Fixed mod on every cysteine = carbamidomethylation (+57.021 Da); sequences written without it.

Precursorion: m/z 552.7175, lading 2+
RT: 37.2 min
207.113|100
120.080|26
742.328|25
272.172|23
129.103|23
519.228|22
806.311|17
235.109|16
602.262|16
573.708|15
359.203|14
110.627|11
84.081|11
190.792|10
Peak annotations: y(2) +PR at 272.172; y(3) +S at 359.203; y(4) +C at 519.228; b(2) +SF at 235.109; a(2) at 207.113; immonium F at 120.080
Possible sequences:
  SFGM(ox)M(ox)CSPR (99%)
PTMs: oxidation on M4 and oxidation on M5
Elemental formula: C43H69N13O15S3
Mass error: +0.6 ppm
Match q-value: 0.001
Source protein: tRNA-binding domain-containing protein (SPD_1713, A0A0H2ZLZ0)
Taxon: Streptococcus pneumoniae
Observed mass: 1103.420 Da
Residues the ladder does not order: S1-F2, G3-M5, P8-R9

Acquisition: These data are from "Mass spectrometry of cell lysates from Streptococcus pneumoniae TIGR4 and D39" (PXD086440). The study's record names Streptococcus pneumoniae TIGR4 and Streptococcus pneumoniae D39. Sample details: strain: D39; genotype: wild type; material: cell lysate; extract: size-exclusion fractions 4-5, >10 kDa, SDS-PAGE band. Cleaved with trypsin. Measured on Q Exactive HF.